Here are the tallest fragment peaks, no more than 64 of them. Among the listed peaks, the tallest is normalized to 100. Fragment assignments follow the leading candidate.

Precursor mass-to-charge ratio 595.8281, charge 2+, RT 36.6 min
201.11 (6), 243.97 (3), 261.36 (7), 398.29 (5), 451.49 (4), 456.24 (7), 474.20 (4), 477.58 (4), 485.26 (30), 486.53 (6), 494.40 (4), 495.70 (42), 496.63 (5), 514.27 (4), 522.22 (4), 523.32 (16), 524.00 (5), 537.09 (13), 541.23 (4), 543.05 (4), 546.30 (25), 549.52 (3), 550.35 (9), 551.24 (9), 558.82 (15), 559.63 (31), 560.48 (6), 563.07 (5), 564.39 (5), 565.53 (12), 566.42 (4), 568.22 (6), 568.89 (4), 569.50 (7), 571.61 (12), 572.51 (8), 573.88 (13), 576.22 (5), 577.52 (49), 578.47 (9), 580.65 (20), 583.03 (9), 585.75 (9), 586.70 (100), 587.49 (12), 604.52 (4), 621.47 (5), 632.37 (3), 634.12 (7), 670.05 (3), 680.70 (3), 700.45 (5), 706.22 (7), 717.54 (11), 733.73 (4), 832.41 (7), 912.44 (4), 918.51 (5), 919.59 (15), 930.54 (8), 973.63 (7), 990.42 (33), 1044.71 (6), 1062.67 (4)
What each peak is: 604.52: y5 | 717.54: y6 | 832.41: y7 | 919.59: y8 | 990.42: y9 | 495.70: y9^2 | 546.30: y10^2 | 201.11: b2 | 973.63: y9-NH3 | 456.24: b5-H2O | 569.50: b6-H2O | 586.70: precursor-H2O^2
Ranked matches:
1) VTASDILSHNK[Label:13C(6)]	99%
Modifications: a heavy SILAC label on K11; Chemical formula: C44[13C]6H85N15O18; Precursor mass error: +1.5 ppm; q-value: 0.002; Protein: Sterol regulatory element-binding protein ECM22 (ECM22, Q05958); Position in protein: 380-390; Measured neutral mass: 1189.642 Da

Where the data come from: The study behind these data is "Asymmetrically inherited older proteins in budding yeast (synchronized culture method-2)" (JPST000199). The sample material stems from Saccharomyces cerevisiae. The digest was prepared with trypsin. The measurements were made on LTQ Orbitrap. Fragments were measured at unit resolution, so match them within 0.5 m/z.